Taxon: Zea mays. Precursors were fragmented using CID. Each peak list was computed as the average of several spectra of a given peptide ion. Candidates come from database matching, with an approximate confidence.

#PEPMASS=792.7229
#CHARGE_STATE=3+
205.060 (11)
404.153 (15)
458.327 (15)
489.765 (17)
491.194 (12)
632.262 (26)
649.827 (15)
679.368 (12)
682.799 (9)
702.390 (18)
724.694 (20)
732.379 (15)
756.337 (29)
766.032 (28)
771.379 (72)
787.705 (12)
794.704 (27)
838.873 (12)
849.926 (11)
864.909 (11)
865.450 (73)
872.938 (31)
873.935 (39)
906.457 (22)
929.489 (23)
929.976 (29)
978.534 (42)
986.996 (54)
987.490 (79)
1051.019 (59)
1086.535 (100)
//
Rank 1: GM[Oxidation]AQDLSWDHAAVLYEDVLVK
Certainty: 0.90
Theoretical neutral mass: 2375.1467 Da; Intensity explained: 76%
Annotation:
  1086.535 y19^2
  987.490 y17^2 isotope
  865.450 y7
  771.379 prec-CH4SO^3
  1051.019 y18^2
  986.996 y17^2
  978.534 y8
  872.938 y15^2
  929.976 y16^2 isotope
  756.337 b14^2
  632.262 b6
  929.489 y16^2
  724.694 y19^3
  702.390 y6
  489.765 y8^2
  404.153 b4
  458.327 y4
  205.060 b2